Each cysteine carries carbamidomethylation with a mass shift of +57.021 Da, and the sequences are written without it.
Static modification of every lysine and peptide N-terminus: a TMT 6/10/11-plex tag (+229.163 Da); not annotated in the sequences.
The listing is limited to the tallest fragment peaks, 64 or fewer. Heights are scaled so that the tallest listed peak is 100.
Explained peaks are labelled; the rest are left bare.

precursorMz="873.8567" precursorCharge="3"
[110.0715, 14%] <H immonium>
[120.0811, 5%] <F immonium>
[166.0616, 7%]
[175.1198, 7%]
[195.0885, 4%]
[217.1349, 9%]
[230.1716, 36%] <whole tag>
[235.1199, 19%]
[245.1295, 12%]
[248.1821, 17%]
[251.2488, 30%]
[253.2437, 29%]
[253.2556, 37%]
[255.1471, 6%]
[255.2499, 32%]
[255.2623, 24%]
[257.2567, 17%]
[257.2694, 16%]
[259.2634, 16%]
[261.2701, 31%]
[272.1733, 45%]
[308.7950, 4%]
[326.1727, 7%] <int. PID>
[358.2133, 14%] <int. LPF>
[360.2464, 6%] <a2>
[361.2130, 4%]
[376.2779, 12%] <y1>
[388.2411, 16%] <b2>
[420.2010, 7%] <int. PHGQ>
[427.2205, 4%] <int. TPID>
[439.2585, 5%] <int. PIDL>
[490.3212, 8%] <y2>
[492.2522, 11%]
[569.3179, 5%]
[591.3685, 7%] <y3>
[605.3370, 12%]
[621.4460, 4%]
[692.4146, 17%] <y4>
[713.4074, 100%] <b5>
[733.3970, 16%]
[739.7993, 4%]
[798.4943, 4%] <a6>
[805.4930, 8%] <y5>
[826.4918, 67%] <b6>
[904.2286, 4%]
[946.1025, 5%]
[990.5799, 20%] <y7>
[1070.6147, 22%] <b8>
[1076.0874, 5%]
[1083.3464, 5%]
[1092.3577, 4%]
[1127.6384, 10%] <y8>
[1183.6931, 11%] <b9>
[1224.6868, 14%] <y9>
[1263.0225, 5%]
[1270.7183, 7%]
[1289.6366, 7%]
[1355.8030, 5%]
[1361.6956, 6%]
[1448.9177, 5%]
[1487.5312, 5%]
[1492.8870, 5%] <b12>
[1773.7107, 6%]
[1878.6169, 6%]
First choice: GTPIDLPFLVLPHGQITTNK
Estimated confidence: 0.99
Calculated mass: 2618.5202 Da
Explained intensity: 46%
Bonds covered: 13 of 19
Measured neutral mass: 2618.548 Da
Order taken from the database: G1-T2, P3-D5, P7-F8, V10-L11, G14-Q15

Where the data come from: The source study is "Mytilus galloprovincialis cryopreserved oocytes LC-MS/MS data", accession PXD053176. The material is from Mytilus galloprovincialis. Recorded for this sample: material: oocytes; multiplexed conditions: seawater control, DMSO 1.5 M, ethylene glycol 1.5 M, each cryoprotectant with flash freezing or monitored slow freezing; fraction: 8. Digest: trypsin. MS instrument: LTQ Orbitrap Elite.